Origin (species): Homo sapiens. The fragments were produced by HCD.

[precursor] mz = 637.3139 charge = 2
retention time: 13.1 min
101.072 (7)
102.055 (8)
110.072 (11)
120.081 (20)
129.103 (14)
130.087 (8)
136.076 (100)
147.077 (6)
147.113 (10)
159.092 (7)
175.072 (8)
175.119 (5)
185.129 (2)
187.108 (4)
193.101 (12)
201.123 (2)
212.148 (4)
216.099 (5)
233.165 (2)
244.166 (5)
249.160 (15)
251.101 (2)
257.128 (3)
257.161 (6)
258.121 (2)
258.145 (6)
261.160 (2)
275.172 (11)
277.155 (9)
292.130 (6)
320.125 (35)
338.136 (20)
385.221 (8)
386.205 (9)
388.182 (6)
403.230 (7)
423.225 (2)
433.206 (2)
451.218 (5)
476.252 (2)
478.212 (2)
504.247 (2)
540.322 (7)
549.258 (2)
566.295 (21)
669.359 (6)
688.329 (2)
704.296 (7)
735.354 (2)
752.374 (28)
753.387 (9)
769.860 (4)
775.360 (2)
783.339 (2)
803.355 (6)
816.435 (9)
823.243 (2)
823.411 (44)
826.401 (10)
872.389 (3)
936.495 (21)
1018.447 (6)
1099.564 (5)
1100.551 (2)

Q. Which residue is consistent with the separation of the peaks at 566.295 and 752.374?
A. They sit 186.079 apart, and that matches tryptophan (W) (residue mass 186.079).

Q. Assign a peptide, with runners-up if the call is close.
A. {"SSYLAWYQQK": "very high, 99%"}

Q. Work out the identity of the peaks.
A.
immonium Q 101.072
y1-H2O 129.103
y1-NH3 130.087
immonium Y 136.076
a2 147.077
y1 147.113
immonium W 159.092
b2 175.072
int(LA) 185.129
int(YL-CO) 249.160
int(SY) 251.101
y2-H2O 257.161
y2-NH3 258.145
y2 275.172
int(YL) 277.155
int(YQ) 292.130
b3-H2O 320.125
b3 338.136
y3-H2O 385.221
y3-NH3 386.205
y3 403.230
a4 423.225
b4-H2O 433.206
b4 451.218
int(WYQ) 478.212
b5-H2O 504.247
y4 566.295
y5-NH3 735.354
y5 752.374
y6 823.411
y7 936.495
y8 1099.564

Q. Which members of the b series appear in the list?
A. b2, b3 and b4.